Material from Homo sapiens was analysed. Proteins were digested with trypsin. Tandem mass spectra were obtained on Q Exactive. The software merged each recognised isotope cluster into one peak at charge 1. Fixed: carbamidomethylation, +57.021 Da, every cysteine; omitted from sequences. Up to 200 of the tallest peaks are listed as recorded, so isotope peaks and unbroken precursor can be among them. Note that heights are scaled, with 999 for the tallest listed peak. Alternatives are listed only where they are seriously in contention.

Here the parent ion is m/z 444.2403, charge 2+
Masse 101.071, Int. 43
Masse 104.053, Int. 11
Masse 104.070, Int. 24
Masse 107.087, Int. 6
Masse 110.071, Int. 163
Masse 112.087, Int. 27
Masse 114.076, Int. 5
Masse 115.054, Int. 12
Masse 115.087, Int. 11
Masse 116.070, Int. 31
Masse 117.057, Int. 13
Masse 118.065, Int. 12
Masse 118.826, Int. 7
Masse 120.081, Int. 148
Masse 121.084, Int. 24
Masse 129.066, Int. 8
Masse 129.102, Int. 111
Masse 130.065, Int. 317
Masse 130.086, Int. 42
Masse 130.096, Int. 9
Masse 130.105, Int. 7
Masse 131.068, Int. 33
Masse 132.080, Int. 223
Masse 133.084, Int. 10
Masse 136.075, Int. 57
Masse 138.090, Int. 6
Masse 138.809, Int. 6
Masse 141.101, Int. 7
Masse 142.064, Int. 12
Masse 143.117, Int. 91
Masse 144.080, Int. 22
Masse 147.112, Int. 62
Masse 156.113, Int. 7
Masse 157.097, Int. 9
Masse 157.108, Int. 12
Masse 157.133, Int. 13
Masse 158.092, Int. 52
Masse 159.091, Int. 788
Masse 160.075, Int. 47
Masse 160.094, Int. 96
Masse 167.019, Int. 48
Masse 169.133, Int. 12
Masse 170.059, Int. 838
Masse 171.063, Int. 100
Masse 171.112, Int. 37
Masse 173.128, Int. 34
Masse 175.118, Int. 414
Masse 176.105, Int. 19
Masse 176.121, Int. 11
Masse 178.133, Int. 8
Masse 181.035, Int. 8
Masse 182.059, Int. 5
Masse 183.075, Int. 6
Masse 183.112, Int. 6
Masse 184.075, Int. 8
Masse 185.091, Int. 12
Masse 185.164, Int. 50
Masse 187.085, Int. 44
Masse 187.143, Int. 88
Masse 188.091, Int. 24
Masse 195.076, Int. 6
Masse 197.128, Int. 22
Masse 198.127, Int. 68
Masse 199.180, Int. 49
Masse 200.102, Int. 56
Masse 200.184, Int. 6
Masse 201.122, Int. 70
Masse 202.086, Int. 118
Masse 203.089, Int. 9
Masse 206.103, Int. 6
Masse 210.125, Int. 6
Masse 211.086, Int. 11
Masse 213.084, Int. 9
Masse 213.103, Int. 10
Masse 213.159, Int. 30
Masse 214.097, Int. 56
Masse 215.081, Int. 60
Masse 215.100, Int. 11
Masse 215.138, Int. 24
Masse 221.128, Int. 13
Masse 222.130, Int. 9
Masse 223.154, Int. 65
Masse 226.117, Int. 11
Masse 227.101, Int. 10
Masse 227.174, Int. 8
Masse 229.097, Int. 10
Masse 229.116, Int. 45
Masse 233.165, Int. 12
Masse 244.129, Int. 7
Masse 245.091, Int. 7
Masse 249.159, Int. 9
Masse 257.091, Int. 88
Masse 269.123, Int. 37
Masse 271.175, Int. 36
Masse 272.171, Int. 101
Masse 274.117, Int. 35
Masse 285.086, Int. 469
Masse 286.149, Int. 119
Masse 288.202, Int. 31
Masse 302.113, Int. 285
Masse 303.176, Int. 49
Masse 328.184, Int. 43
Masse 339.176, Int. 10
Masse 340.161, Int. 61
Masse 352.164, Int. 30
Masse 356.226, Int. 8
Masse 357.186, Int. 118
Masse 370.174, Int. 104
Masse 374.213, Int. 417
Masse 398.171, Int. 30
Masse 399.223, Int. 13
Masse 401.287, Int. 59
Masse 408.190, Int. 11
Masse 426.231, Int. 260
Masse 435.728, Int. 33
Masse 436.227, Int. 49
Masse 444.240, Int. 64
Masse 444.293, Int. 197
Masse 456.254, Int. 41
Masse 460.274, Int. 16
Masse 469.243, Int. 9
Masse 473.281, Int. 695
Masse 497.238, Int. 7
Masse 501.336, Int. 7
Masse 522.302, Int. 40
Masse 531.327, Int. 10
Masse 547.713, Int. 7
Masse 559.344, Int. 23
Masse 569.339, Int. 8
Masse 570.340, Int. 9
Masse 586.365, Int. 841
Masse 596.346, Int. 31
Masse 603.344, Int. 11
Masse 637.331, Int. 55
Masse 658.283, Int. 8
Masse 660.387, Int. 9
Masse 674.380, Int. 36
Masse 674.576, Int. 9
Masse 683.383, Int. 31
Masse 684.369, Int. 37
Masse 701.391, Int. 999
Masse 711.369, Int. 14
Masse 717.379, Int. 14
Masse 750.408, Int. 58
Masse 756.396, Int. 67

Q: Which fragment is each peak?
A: 175.118: y1 | 303.176: y2 | 374.213: y3 | 473.281: y4 | 586.365: y5 | 701.391: y6 | 302.113: b2 | 157.108: y1-H2O | 158.092: y1-NH3 | 286.149: y2-NH3 | 357.186: y3-NH3 | 456.254: y4-NH3 | 569.339: y5-NH3 | 683.383: y6-H2O | 684.369: y6-NH3 | 274.117: a2 | 435.728: p-NH3++ | 444.240: p++ | 143.117: int VA-CO | 171.112: int VA | 185.164: int IV-CO | 200.102: int AQ | 201.122: int DI-CO | 213.159: int IV | 229.116: int DI | 328.184: int DIV | 399.223: int DIVA | 101.071: Q immonium | 112.087: R-NH3 immonium | 159.091: W immonium | 160.094: W immonium M+1 | 176.121: y1 M+1

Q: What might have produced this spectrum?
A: WDIVAQR, probability 99%

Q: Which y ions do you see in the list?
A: y1, y2, y3, y4, y5 and y6.

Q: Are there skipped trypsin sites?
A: Count: 0.